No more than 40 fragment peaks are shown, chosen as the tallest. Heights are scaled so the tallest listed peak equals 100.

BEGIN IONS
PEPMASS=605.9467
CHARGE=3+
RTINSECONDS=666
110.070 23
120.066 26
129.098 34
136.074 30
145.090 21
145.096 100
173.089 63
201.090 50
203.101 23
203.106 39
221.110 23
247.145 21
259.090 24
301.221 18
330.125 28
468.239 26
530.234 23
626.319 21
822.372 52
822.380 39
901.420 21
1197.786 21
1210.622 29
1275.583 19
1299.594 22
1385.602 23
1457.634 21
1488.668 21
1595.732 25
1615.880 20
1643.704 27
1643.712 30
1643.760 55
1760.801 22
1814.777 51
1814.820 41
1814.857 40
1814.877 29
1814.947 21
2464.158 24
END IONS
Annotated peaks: 110.070 is imm. H, 120.066 is y(1), 136.074 is imm. Y, 145.096 is a(2), 173.089 is b(2), 203.101 is y(2)-H2O, 221.110 is y(2), 330.125 is int(AEE), 530.234 is b(5), 822.372 is y(14) 2+, 901.420 is b(8), 1385.602 is y(12), 1595.732 is b(14), 1643.760 is y(14)
Interpretation: TAEEVFSHGKYMQSTT, 90%
Modified residues: none | Elemental formula: C78H118N20O28S | Precursor mass error: +2.1 ppm | Intensity explained: 41% | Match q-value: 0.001 | Taxon: Homo sapiens | Measured neutral mass: 1814.818 Da

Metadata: The sample is from Homo sapiens. Sample conditions: run type: fraction series; strain: IHW09060; material: HLA-homozygous B lymphoblastoid cells; medium: RPMI with 15% fetal bovine serum and sodium pyruvate; extract: HLA-DQ-bound peptides (SPVL3 antibody affinity eluate); fraction: RP-HPLC fraction 18. Which protease was used? None; the peptides were measured undigested. MS used: TripleTOF 5600.